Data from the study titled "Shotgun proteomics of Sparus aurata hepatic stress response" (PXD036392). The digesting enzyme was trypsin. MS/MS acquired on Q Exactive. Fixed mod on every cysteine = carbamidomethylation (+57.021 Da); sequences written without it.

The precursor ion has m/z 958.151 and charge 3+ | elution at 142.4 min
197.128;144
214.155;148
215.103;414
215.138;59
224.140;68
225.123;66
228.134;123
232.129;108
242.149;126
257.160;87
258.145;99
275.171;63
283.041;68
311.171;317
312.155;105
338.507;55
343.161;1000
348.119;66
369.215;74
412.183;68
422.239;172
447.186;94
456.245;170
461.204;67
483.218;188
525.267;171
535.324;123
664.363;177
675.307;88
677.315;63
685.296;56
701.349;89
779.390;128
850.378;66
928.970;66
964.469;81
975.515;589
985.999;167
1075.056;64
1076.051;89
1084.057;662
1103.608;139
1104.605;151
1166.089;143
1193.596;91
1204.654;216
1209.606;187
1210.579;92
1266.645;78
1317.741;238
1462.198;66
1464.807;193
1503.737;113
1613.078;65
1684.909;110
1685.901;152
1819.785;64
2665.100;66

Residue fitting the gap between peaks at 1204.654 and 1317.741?
Observed difference: 113.087. Matching residue: leucine or isoleucine (L/I). Residue mass: 113.084.

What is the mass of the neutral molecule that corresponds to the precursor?
With 1.00728 as the proton mass, (m/z − 1.00728) × 3 = 2871.431 Da.

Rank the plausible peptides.
DVQLSYPVNGDGYFLTKPVDELFQK
P(correct): 0.99

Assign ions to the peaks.
  197.128 internal-PV
  214.155 internal-QL-28
  215.103 b2
  215.138 internal-LT
  228.134 internal-VQ
  242.149 internal-QL
  257.160 y2-18
  258.145 y2-17
  275.171 y2
  311.171 internal-PVN
  312.155 internal-PVD
  343.161 b3
  422.239 y3
  456.245 b4
  483.218 internal-PVNGD
  525.267 b5-18
  535.324 y4
  664.363 y5
  701.349 internal-PVDELF
  779.390 y6
  928.970 y16(2+)
  975.515 y8
  985.999 y17(2+)
  1075.056 y19-18(2+)
  1084.057 y19(2+)
  1103.608 y9
  1104.605 y9+i
  1204.654 y10
  1317.741 y11
  1464.807 y12